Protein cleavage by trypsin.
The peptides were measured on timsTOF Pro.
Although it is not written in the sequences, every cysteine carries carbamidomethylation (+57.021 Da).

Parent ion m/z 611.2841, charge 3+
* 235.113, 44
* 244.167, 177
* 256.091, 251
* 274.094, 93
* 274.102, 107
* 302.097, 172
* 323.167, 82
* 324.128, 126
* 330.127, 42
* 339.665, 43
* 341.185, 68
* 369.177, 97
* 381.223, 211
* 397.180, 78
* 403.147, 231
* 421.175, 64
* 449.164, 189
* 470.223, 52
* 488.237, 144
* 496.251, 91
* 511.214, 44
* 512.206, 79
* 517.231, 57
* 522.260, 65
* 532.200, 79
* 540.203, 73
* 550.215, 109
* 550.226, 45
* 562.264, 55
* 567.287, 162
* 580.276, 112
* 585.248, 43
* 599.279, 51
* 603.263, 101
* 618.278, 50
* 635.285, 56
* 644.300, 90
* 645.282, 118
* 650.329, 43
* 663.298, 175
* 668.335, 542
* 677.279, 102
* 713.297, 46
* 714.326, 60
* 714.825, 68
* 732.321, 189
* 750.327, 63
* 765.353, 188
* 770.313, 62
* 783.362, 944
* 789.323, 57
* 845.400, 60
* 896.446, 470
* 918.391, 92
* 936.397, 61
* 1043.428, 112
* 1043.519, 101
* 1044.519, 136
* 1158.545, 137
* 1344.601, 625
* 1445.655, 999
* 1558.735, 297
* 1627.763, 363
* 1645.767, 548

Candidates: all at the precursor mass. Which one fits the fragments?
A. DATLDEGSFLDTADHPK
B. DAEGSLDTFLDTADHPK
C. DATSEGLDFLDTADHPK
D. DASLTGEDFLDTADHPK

Choose D, DASLTGEDFLDTADHPK. Matching b and y ions: 13 for A, 12 for B, 13 for C and 19 for D.

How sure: very strong
Labelled peaks: 244.17 (y2), 256.09 (b3-H2O), 274.10 (b3), 302.10 (internal GED), 324.13 (internal ADH), 369.18 (b4-H2O), 381.22 (y3), 403.15 (internal TGED), 449.16 (internal GEDF), 470.22 (b5-H2O), 488.24 (b5), 496.25 (y4), 522.26 (y9++), 567.29 (y5), 635.29 (y11-H2O++), 644.30 (y11++), 650.33 (y6-H2O), 668.34 (y6), 714.33 (y13-H2O++), 714.83 (y13-NH3++), 765.35 (y7-H2O), 783.36 (y7), 789.32 (b8), 896.45 (y8), 918.39 (b9-H2O), 936.40 (b9), 1043.52 (y9), 1158.55 (y10), 1344.60 (y12), 1445.66 (y13), 1558.74 (y14), 1627.76 (y15-H2O), 1645.77 (y15)